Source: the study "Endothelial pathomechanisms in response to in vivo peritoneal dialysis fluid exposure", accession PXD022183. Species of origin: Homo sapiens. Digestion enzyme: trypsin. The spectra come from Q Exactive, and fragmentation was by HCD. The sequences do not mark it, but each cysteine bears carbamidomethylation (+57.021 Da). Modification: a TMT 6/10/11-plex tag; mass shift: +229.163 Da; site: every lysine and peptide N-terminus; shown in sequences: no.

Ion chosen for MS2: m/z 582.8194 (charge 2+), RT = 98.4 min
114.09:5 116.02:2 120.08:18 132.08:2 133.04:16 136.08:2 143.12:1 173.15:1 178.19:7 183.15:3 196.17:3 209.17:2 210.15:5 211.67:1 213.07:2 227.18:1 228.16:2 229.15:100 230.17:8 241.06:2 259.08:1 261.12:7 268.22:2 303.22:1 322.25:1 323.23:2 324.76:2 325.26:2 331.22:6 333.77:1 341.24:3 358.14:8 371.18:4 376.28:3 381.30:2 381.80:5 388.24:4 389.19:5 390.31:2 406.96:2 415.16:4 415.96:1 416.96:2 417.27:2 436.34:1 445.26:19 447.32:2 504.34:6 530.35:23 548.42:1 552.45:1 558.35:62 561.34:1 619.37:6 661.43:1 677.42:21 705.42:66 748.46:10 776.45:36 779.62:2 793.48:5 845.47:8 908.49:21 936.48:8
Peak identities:
- 229.15: y2+
- 389.19: y3+
- 331.22: b1+
- 388.24: b2+
- 445.26: b3+
- 558.35: b4+
- 705.42: b5+
- 776.45: b6+
- 936.48: b7+
- 114.09: y1-H2O+
- 371.18: y3-H2O+
- 303.22: a1+
- 417.27: a3+
- 530.35: a4+
- 677.42: a5+
- 748.46: a6+
- 908.49: a7+
- 120.08: imm. F
- 133.04: imm. C(cam)
- 230.17: cleaved tag
ID: TGGLFACPL (prob. 99%)
Modified residues: only the fixed ones; Precursor error: +2.6 ppm; Matched intensity: 78%; From protein: Integrin alpha-7 (ITGA7, Q13683); Location: 88-96; Observed mass: 1163.624 Da; Specificity: one end was not made by the enzyme